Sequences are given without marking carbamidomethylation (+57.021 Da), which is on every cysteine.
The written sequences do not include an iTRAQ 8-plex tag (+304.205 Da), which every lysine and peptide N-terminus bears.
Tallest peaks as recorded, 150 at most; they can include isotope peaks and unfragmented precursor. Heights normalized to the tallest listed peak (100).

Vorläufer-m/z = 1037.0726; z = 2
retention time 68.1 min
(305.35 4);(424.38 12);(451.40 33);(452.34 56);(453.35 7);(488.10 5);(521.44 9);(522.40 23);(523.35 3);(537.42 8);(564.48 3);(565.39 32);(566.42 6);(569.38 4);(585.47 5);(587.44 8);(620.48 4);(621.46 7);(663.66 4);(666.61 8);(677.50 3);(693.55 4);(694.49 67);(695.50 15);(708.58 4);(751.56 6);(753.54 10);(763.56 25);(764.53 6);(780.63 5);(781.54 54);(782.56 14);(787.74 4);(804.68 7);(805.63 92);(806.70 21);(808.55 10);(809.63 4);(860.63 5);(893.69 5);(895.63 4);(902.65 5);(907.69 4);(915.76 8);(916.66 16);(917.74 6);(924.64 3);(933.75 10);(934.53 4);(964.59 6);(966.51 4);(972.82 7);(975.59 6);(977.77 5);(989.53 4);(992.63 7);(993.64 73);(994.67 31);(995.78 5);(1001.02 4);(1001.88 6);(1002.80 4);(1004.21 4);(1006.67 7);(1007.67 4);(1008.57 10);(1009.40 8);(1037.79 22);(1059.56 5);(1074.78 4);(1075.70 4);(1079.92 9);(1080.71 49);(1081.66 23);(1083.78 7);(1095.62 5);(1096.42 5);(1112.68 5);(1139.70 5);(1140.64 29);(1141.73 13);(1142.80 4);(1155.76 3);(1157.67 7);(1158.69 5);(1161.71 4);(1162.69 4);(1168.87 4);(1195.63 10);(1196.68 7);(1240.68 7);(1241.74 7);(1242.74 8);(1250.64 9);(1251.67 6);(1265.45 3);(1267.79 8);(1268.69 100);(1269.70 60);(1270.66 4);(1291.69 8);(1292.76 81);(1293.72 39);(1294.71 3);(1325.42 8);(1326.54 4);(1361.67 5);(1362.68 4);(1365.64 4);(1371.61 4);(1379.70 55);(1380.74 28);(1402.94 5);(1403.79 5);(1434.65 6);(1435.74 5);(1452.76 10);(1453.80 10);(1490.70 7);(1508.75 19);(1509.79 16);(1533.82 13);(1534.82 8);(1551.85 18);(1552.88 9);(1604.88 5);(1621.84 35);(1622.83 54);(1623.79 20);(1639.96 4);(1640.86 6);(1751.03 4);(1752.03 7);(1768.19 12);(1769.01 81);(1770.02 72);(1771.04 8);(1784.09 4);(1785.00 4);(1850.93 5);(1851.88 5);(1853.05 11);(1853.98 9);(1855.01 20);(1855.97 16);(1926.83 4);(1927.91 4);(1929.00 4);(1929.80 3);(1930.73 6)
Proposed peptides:
1. FLESPDFQPSVAK [99%]
Monoisotopic mass: 2072.1404 Da
Precursor mass error: -4.7 ppm
Intensity explained: 65%
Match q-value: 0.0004
Source protein: Serine/threonine-protein phosphatase 2A 56 kDa regulatory subunit beta isoform (Ppp2r5b, Q80W83)
Protein positions: 175-187
Precursor neutral mass: 2072.131 Da
Order taken from the database: none
Matched peaks:
y1+ +K 451.40
y2+ +A 522.40
y3+ +V 621.46
y4+ +S 708.58
y5+ +P 805.63
y6+ +Q 933.75
y7+ +F 1080.71
y8+ +D 1195.63
y9+ +P 1292.76
y10+ +S 1379.70
y11+ +E 1508.75
y12+ +L 1621.84
b1+ +F 452.34
b2+ +L 565.39
b3+ +E 694.49
b4+ +S 781.54
b6+ +PD 993.64
b7+ +F 1140.64
b8+ +Q 1268.69
b10+ +PS 1452.76
b11+ +V 1551.85
b12+ +A 1622.83
y6-NH3+ 916.66
b4-H2O+ 763.56
b5-H2O+ 860.63
b6-H2O+ 975.59
b8-H2O+ 1250.64
b11-H2O+ 1533.82
a1+ 424.38
a2+ 537.42
a4+ 753.54
a7+ 1112.68
a8+ 1240.68
b1+ isotope 453.35
y2+ isotope 523.35
b2+ isotope 566.42
b3+ isotope 695.50
b4-H2O+ isotope 764.53
b4+ isotope 782.56
y5+ isotope 806.70
y6-NH3+ isotope 917.74
b6+ isotope 994.67
y7+ isotope 1081.66
b7+ isotope 1141.73
y8+ isotope 1196.68
b8+ isotope 1269.70
y9+ isotope 1293.72
y10+ isotope 1380.74
b10+ isotope 1453.80
y11+ isotope 1509.79
b11+ isotope 1552.88
b12+ isotope 1623.79

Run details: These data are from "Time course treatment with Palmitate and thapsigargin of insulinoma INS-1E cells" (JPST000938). Material from Rattus rattus was analysed. Conditions of this sample: material: INS-1E insulinoma cells; strain: INS-1E. The enzyme used for digestion was trypsin. Instrument = LTQ Orbitrap Velos; fragmentation = CID. Fragment masses are of low resolution, good to about 0.5 m/z.